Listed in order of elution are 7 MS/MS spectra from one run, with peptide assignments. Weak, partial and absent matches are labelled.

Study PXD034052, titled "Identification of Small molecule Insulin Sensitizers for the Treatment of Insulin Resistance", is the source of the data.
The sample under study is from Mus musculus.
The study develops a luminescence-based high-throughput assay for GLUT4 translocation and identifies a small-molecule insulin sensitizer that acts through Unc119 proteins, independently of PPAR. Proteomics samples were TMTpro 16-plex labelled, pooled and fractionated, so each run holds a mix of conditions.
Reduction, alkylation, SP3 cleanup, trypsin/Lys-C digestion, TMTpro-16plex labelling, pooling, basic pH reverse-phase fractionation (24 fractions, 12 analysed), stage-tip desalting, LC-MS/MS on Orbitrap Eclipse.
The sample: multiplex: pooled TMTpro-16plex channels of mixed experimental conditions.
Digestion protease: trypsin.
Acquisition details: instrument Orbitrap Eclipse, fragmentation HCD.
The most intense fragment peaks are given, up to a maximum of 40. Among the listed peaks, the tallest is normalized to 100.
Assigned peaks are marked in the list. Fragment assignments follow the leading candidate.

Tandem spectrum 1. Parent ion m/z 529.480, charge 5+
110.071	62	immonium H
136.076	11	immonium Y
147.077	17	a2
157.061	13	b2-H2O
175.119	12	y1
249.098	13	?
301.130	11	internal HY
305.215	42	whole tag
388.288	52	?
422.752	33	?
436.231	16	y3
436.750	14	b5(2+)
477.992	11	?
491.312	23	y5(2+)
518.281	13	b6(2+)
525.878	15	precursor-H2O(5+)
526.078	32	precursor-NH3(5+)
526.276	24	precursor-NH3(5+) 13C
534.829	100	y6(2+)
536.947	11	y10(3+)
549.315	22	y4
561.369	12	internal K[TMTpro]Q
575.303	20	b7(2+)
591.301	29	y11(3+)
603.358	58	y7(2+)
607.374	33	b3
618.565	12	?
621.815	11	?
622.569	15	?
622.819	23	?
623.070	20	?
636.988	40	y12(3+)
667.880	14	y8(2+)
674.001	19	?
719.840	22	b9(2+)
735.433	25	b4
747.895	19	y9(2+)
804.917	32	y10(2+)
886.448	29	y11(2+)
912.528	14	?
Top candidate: SSK[TMTpro]QHYNC[Carbamidomethyl]EHSK[TMTpro]INFR [very strong, 99%]

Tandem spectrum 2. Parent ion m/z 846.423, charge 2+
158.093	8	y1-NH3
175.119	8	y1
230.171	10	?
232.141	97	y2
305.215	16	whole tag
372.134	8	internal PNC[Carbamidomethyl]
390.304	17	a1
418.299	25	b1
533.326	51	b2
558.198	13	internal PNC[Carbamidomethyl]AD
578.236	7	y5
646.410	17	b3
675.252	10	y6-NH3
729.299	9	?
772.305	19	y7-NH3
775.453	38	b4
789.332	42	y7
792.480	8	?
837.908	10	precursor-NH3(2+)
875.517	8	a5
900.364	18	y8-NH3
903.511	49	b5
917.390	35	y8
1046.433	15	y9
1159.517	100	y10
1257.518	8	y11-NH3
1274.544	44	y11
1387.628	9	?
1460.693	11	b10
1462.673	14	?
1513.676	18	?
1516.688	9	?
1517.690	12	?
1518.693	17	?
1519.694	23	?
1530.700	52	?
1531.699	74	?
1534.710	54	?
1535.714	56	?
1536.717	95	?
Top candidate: [TMTpro]-IDLEQPNC[Carbamidomethyl]ADGR [very strong, 99%]

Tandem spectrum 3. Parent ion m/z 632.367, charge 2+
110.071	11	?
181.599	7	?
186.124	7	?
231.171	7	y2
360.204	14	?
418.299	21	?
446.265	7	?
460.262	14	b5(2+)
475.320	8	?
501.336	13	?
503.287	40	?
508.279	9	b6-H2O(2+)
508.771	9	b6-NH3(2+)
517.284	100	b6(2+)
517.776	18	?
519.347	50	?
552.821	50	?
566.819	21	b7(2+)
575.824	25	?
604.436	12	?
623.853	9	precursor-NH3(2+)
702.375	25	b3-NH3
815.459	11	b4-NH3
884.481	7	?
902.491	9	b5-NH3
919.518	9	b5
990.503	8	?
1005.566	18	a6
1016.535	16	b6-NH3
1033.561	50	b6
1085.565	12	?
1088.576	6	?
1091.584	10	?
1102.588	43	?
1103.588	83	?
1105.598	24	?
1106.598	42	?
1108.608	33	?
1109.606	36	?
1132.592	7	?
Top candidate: [TMTpro]-REELSNVL [weak, 45%]

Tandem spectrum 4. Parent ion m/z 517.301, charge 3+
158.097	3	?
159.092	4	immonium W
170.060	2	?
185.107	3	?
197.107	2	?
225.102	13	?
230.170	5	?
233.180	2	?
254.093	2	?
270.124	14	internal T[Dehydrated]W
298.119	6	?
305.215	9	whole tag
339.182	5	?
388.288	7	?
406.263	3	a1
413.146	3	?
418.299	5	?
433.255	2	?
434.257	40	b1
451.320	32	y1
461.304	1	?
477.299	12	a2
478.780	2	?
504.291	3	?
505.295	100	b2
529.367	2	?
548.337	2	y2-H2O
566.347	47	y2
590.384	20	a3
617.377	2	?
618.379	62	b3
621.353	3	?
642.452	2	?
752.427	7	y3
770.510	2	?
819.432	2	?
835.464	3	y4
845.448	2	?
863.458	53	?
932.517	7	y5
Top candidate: [TMTpro]-EALPT[Dehydrated]WDK[TMTpro] [strong, 90%]

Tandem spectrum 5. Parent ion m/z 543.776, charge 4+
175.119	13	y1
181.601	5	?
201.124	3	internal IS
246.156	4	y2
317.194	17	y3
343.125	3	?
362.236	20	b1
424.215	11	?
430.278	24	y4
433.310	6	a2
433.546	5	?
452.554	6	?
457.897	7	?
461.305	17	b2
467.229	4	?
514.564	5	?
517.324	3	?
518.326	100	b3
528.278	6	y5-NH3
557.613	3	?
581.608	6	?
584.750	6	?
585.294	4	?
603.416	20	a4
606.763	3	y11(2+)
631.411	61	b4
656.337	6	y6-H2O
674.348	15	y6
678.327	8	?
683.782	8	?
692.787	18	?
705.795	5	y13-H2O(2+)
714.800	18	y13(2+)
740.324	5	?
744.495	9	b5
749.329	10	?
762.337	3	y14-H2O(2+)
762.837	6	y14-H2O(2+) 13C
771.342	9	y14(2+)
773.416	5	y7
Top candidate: [TMTpro]-GVGIISEGNETVEDIAAR + a calcium ion in place of two protons (+37.947 Da) (site open) [strong, 90%]

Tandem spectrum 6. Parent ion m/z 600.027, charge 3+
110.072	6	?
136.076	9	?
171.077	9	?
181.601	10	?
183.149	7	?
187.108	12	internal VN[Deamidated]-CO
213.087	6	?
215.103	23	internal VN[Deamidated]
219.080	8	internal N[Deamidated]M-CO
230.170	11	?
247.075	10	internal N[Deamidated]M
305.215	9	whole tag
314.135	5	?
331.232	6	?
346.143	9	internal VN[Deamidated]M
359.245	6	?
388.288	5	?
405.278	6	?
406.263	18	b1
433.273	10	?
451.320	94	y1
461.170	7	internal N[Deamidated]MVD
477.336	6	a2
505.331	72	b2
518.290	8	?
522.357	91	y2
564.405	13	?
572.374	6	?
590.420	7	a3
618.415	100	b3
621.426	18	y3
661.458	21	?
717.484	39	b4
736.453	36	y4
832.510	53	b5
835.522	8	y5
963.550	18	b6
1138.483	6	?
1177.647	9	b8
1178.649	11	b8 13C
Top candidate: [TMTpro]-TVIVN[Deamidated]MVDVAK[TMTpro] [very strong, 99%]

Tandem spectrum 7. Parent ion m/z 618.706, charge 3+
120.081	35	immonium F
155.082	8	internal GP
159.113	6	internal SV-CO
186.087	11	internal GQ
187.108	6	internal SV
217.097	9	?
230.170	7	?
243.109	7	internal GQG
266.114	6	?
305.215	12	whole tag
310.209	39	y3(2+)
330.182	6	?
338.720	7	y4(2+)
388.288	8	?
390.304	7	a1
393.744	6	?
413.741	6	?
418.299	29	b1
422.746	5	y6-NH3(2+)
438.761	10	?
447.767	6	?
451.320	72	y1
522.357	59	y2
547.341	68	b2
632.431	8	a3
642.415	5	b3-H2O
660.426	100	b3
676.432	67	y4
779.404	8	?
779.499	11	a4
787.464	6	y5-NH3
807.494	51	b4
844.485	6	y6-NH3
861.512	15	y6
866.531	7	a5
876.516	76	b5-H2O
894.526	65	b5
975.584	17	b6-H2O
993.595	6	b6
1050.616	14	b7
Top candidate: [TMTpro]-IELFSVGQGPAK[TMTpro] [very strong, 99%]